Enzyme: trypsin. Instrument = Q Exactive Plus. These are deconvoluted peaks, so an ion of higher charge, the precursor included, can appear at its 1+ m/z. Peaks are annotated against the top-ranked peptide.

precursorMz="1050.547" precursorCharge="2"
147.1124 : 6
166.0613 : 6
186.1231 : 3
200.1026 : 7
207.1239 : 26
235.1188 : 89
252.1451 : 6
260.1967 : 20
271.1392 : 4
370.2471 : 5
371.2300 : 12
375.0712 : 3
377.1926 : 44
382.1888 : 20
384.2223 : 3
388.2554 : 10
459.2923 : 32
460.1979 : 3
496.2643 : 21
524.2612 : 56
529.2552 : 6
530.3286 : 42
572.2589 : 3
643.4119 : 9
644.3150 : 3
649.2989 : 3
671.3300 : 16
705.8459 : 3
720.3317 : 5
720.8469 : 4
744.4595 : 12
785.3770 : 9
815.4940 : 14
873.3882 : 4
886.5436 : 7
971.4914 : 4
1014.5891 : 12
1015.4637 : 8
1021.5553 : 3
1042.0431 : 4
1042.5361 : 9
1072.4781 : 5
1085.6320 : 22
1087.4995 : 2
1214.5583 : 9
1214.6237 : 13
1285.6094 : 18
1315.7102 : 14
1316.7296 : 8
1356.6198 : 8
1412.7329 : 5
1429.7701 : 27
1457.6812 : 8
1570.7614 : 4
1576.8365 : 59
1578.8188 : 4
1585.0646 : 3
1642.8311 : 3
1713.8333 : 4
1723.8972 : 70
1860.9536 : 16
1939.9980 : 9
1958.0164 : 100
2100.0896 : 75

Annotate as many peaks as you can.
y1 147.1124, y2 260.1967, y3 388.2554, y4 459.2923, y5 530.3286, y6 643.4119, y7 744.4595, y8 815.4940, y9 886.5436, y10 1014.5891, y11 1085.6320, y13 1315.7102, y14 1429.7701, y15 1576.8365, y16 1723.8972, y17 1860.9536, y18 1958.0164, b4 377.1926, b5 524.2612, b6 671.3300, b7 785.3770, b9 1015.4637, b11 1214.5583, b12 1285.6094, b13 1356.6198, b14 1457.6812, b15 1570.7614, y3-H2O 370.2471, y3-NH3 371.2300, y14-NH3 1412.7329, y18-H2O 1939.9980, b14-H2O 2+ 720.3317, a5 496.2643, p-NH3 2+ 1042.0431, p 2100.0896, int. AQ 200.1026, int. PH-CO 207.1239, int. PH 235.1188, int. AQA 271.1392, int. PHF 382.1888, int. IAAQ 384.2223, int. PHFF 529.2552, p-NH3 2+ isotope 1042.5361

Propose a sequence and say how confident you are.
* AAPHFFNTEAQAATIAAQIK	0.99

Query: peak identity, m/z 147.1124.
m/z 147.1124: y1, the last residue (K), charge 1+.

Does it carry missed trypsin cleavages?
Zero missed sites.

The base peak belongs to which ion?
For m/z 1958.0164, the assignment is y18: the last 18 residues (PHFFNTEAQAATIAAQIK), charge 1+.

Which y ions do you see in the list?
y1, y2, y3, y4, y5, y6, y7, y8, y9, y10, y11, y13, y14, y15, y16, y17 and y18.